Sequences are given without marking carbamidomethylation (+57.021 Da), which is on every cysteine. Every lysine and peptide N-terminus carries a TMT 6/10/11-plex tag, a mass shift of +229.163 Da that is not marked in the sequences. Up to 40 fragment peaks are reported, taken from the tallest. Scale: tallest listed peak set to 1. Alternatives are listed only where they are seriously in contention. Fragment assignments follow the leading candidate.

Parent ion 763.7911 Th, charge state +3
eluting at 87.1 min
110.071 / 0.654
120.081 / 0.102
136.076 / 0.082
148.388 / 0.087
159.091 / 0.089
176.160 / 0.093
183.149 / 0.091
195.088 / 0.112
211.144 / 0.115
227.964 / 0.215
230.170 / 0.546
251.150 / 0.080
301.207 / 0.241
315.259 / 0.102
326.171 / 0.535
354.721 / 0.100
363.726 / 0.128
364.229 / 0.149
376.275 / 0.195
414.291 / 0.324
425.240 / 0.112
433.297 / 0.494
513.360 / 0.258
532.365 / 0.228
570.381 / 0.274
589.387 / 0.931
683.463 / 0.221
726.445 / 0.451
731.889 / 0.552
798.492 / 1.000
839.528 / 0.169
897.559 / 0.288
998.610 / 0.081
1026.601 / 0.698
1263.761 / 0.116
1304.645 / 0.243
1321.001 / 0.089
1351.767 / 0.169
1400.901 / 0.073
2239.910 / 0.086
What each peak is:
y(1) +K	376.275
y(2) +G	433.297
y(3) +V	532.365
y(4) +G	589.387
y(5) +H	726.445
y(5)²⁺	363.726
y(6) +L	839.528
y(10)	1263.761
b(1) +A	301.207
b(2) +I	414.291
b(3) +V	513.360
b(4) +G	570.381
b(5) +L	683.463
b(6) +D	798.492
b(7) +V	897.559
b(8) +E	1026.601
b(11) +PLD	1351.767
a(8)	998.610
internal-PL-CO	183.149
internal-HG	195.088
internal-PL	211.144
internal-LH	251.150
internal-VEP	326.171
internal-PLDV	425.240
H immonium	110.071
intact tag	230.170
Leading candidate: AIVGLDVEPLDVLHGVGK, 99%
Modified residues: only the fixed ones | Chemical formula: C99[13C]8H179N23[15N]2O29 | Share of listed intensity explained: 81% | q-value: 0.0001 | Order taken from the database: P9-D11

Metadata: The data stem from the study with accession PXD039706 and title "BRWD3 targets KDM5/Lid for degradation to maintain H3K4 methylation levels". Origin (species): Drosophila melanogaster. Recorded for this sample: material: embryos; time: 18-24 h after egg laying; extract: anti-HA immunoprecipitation; mixed conditions: BRWD3-HA IP and Oregon-R control IP, 3 replicates each. Proteolytic enzyme: trypsin. The peptide ions were fragmented by HCD; the mass spectrometer was Orbitrap Fusion.